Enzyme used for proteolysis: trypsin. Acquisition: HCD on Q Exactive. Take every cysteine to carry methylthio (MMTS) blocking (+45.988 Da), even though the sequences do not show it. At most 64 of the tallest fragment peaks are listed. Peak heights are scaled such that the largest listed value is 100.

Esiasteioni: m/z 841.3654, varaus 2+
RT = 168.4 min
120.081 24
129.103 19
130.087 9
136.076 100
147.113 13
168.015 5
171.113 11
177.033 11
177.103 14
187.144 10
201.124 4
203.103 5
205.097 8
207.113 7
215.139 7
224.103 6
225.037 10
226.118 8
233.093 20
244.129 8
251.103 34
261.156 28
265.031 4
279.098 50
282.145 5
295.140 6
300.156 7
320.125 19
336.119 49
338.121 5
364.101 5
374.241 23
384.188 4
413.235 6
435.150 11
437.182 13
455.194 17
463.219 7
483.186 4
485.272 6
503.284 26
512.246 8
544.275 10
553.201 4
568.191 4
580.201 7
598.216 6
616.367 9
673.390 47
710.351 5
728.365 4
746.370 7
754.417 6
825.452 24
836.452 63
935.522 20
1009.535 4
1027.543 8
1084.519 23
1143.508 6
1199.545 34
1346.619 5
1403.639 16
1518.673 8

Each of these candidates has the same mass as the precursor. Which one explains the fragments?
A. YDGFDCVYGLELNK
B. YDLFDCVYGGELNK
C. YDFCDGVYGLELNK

A, sequence YDGFDCVYGLELNK. Matched ions (b and y): 17 for A, 7 for B and 11 for C.

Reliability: near certain, 99%
Annotated peaks: 147.11 [y1 +K], 261.16 [y2 +N], 374.24 [y3 +L], 503.28 [y4 +E], 616.37 [y5 +L], 673.39 [y6 +G], 836.45 [y7 +Y], 935.52 [y8 +V], 1084.52 [y9 +C], 1199.55 [y10 +D], 1346.62 [y11 +F], 1403.64 [y12 +G], 1518.67 [y13 +D], 279.10 [b2 +YD], 336.12 [b3 +G], 483.19 [b4 +F], 598.22 [b5 +D], 129.10 [y1-H2O], 130.09 [y1-NH3], 244.13 [y2-NH3], 485.27 [y4-H2O], 580.20 [b5-H2O], 251.10 [a2], 455.19 [a4], 171.11 [internal GL], 177.10 [internal GF-CO], 205.10 [internal GF], 265.03 [internal DC], 282.15 [internal GLE-H2O], 300.16 [internal GLE], 320.13 [internal DGF], 364.10 [internal DCV], 435.15 [internal DGFD], 463.22 [internal YGLE], 120.08 [immonium F], 136.08 [immonium Y]